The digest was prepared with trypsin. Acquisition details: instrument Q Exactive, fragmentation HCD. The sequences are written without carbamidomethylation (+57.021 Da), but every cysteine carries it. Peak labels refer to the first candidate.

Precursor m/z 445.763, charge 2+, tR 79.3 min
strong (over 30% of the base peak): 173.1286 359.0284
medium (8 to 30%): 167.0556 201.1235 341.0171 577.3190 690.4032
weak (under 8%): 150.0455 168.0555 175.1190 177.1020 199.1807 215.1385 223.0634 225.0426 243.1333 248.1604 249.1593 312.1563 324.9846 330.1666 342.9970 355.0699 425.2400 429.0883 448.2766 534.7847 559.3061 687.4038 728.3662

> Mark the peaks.
m/z 248.1604: y(2)
m/z 448.2766: y(4)
m/z 577.3190: y(5)
m/z 690.4032: y(6)
m/z 201.1235: b(2)
m/z 559.3061: y(5)-H2O
m/z 425.2400: b(4)-H2O
m/z 173.1286: a(2)
m/z 312.1563: internal LES-H2O
m/z 330.1666: internal LES

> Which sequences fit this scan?
SLLESITK 0.99

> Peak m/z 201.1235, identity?
m/z 201.1235, ion b(2), the first 2 residues (SL), charge 1+.